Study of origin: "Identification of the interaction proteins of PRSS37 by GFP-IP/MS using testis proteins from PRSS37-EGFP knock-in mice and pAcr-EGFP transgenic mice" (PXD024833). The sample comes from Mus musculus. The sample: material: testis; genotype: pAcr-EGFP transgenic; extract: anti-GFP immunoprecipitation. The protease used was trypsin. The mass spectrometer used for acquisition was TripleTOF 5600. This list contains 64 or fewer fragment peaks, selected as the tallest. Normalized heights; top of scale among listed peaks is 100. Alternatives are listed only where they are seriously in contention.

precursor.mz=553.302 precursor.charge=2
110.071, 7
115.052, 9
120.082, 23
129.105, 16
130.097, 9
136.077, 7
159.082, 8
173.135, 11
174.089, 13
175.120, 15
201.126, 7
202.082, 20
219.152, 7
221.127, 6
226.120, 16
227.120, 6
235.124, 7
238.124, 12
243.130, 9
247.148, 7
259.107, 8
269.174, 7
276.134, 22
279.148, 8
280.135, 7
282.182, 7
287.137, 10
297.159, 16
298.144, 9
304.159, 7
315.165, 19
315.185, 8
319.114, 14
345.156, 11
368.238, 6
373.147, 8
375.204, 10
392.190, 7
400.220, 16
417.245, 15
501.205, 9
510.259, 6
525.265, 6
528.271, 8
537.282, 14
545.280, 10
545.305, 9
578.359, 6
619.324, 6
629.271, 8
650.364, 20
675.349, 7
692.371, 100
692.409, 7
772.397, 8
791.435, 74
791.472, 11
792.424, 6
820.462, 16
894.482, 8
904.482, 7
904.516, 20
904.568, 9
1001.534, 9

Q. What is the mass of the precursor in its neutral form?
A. 1104.589 Da, from (m/z − 1.00728) × 2.

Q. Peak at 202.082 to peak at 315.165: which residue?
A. It works out to 113.083, which fits leucine or isoleucine (L/I) (residue mass 113.084).

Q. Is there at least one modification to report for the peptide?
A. Negative.

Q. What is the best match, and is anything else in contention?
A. NSLVFQLER
ID confidence: firm, 99%

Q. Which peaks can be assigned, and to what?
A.
120.082: F immonium
174.089: a2
175.120: y1
202.082: b2
276.134: FQ internal
287.137: y2-NH3
297.159: b3-H2O
298.144: b3-NH3
304.159: y2
315.165: b3
375.204: VFQ internal
400.220: y3-NH3
417.245: y3
528.271: y4-NH3
545.305: y4
675.349: y5-NH3
692.371: y5
791.435: y6
904.516: y7

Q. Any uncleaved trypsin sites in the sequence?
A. Missed cleavages: none.

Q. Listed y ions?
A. y1, y2, y3, y4, y5, y6 and y7.

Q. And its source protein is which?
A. Golgin subfamily A member 5 (Golga5, Q9QYE6), residues 611 to 619.

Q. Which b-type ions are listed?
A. b2 and b3.